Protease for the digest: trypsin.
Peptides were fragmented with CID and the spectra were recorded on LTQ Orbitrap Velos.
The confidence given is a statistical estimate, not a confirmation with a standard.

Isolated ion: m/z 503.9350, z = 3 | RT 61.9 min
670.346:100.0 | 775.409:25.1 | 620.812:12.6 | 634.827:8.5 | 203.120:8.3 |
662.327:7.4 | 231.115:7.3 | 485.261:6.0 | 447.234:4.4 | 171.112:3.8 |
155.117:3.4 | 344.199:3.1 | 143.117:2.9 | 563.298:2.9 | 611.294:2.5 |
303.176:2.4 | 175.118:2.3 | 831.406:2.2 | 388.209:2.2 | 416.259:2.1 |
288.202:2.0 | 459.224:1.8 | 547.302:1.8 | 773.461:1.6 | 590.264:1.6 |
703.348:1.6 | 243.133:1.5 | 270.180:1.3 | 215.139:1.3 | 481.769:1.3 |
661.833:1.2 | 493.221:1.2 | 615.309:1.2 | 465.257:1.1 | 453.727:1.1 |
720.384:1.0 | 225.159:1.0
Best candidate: AVVDYSKENPLFK - high, 90%
Mods: none; Chemical formula: C70H108N16O21; Error: -2.9 ppm; Intensity explained: 56%; Backbone bonds with an ion: 4 of 12; Precursor neutral mass: 1508.783 Da; Residues the ladder does not order: A1-V2, S6-K13
Fragment matches: 670.346 y11++, 620.812 y10++, 447.234 y11+++, 171.112 b2, 143.117 a2, 563.298 y9++, 270.180 b3, 481.769 y8++, 661.833 y11-NH3++